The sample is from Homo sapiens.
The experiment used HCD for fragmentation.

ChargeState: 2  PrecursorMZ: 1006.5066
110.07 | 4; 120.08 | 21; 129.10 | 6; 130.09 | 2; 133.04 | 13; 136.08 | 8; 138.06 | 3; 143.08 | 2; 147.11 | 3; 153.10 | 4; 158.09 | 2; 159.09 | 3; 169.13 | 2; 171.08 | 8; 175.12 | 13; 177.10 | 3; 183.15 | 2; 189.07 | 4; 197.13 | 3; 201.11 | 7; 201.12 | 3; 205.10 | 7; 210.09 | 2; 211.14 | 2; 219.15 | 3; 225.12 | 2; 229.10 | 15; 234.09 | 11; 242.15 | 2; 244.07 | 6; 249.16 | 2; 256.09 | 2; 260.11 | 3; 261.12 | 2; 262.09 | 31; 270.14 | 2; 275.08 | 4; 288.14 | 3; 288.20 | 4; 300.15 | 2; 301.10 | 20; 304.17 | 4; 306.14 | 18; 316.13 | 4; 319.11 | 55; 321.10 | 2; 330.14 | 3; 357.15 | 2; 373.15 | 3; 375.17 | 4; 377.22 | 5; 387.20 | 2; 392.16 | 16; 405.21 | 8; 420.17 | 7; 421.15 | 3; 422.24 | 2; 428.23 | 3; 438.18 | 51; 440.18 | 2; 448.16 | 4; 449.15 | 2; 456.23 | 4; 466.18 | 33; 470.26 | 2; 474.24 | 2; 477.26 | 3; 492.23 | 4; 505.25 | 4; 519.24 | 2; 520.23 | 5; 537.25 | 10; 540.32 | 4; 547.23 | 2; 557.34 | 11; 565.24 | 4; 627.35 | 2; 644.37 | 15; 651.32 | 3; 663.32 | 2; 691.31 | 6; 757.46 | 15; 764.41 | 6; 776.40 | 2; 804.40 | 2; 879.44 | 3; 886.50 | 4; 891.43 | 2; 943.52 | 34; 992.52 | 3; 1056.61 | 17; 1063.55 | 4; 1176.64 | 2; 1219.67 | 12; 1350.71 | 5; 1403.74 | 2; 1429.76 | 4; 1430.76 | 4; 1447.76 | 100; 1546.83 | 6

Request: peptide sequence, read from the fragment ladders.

Precursor m/z = 1006.5066, charge = 2+, neutral mass = 2010.999 Da.

The y ladder begins at 19.018 (water plus a proton) and is read from the C-terminus:
y1 175.12: +156.10 = R
y2 288.20: +113.08 = L/I
y(n) 557.34: +269.14 = an unread stretch
y(n) 644.37: +87.03 = S
y(n) 757.46: +113.09 = L/I
y(n) 886.50: +129.04 = E
y(n) 943.52: +57.02 = G
y(n) 1056.61: +113.09 = L/I
y(n) 1219.67: +163.06 = Y
y(n) 1350.71: +131.04 = M
y(n) 1447.76: +97.05 = P
y(n) 1546.83: +99.07 = V
From the end of the y ladder to the whole peptide (MH+): 465.18 = an unread stretch

The b-ion series, read from the N-terminus, with a start of 1.007 (one proton):
b2 262.09: +261.08 = a gap that may be C(+57.02) + T, or M(+15.99) + N (this step gives no order)
b3 319.11: +57.02 = G
b4 466.18: +147.07 = F
b5 565.24: +99.06 = V

Result: [261.08]GFVPMYLGELS[269.14]LR, incomplete where a mass is shown. Mass does not tell L from I, so L stands for either.

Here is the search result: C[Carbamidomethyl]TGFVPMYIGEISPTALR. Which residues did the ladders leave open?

C[Carbamidomethyl]T weighs 261.078, for the gap of 261.08.
PTA weighs 269.138, for the gap of 269.14.
Peptide mass: 2010.991 Da (calculated).

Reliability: very strong, 99%
Peak assignments:
* 175.12 = y1
* 288.20 = y2
* 557.34 = y5
* 644.37 = y6
* 757.46 = y7
* 886.50 = y8
* 943.52 = y9
* 1056.61 = y10
* 1219.67 = y11
* 1350.71 = y12
* 1447.76 = y13
* 1546.83 = y14
* 262.09 = b2
* 319.11 = b3
* 466.18 = b4
* 565.24 = b5
* 158.09 = y1-NH3
* 540.32 = y5-NH3
* 627.35 = y6-NH3
* 1429.76 = y13-H2O
* 244.07 = b2-H2O
* 301.10 = b3-H2O
* 448.16 = b4-H2O
* 547.23 = b5-H2O
* 133.04 = a1
* 234.09 = a2
* 438.18 = a4
* 537.25 = a5
* 169.13 = int. VP-CO
* 177.10 = int. GF-CO
* 197.13 = int. VP
* 201.11 = int. PM-CO
* 201.12 = int. IS
* 205.10 = int. GF
* 229.10 = int. PM
* 270.14 = int. PTA
* 288.14 = int. TGF-H2O
* 300.15 = int. IGE
* 304.17 = int. GFV
* 306.14 = int. TGF
* 392.16 = int. PMY
* 405.21 = int. TGFV
* 505.25 = int. PMYI
* 691.31 = int. PMYIGE
* 120.08 = imm F
* 136.08 = imm Y
* 1430.76 = y13-H2O isotope